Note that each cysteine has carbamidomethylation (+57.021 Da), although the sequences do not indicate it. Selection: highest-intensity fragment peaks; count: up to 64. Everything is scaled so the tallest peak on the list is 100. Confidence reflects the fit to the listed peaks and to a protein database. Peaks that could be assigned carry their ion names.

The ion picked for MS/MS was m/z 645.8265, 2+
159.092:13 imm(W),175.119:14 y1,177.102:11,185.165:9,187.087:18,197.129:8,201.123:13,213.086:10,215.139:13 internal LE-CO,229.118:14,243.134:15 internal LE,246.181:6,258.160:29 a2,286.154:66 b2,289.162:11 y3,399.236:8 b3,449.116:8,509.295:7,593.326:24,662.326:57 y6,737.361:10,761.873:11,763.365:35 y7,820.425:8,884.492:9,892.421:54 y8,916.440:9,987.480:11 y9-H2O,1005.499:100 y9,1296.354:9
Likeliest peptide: VWLETPFEGGR (very strong)
Elemental formula: C60H87N15O17
Calculated monoisotopic mass: 1289.6404 Da
Precursor mass error: -1.5 ppm
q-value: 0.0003
Source protein: Ribose 5-phosphate isomerase B (rpiB, O67211)
Location: 122-132
Protein's organism: Aquifex aeolicus

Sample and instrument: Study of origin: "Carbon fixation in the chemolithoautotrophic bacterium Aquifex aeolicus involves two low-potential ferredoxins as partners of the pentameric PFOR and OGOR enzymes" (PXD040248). Sample origin: Aquifex aeolicus. Sample conditions: strain: VF5; material: cells; medium: SME mineral medium with H2/CO2 and thiosulfate; time: late exponential phase; extract: soluble fraction. Protease for the digest: trypsin. The measurements used Q Exactive as the mass spectrometer and HCD for fragmentation.